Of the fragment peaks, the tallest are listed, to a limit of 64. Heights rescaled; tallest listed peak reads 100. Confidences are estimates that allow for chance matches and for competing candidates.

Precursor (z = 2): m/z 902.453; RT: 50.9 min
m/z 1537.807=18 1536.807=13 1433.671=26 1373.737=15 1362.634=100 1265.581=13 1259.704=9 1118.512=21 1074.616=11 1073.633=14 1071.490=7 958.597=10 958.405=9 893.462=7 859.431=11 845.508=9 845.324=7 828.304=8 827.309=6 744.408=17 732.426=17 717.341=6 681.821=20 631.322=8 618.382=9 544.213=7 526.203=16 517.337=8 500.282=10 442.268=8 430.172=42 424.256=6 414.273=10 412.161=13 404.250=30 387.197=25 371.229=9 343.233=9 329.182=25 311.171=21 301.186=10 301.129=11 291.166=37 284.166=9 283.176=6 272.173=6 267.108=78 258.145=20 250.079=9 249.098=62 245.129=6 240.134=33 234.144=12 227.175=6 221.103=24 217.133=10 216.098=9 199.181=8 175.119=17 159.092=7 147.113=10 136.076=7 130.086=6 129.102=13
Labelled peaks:
175.119 y1 +R
387.197 y3 +PD
500.282 y4 +L
631.322 y5 +M
744.408 y6 +I
859.431 y7 +D
1118.512 y10 +GSD
1265.581 y11 +F
1362.634 y12 +P
681.821 y12++
1433.671 y13 +A
717.341 y13++
258.145 b3 +GSL
371.229 b4 +I
442.268 b5 +A
240.134 b3-H2O
424.256 b5-H2O
343.233 a4
414.273 a5
Ranking:
* GSLIAPFGSDDIMLPDR, probability 99%
Mods: none; Calculated monoisotopic mass: 1802.8873 Da; Intensity explained: 35%; Measured neutral mass: 1802.891 Da; Stretches of unproven order: G1-L3, G8-D10, P15-D16
Probably mixed in: EHYNWDLINTIIGSK (2+, m/z 901.96): y1 147.113, y2 234.144, b2 267.108, y3 291.166, y4 404.250, b3 430.172, y5 517.337, b4 544.213, y6 618.382, y7 732.426, b6 845.324, y8 845.508, b7 958.405, y9 958.597, b8 1071.490, y11 1259.704, y12 1373.737, y13 1536.807

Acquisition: Digestion of the proteins employed trypsin. The data come from Q Exactive.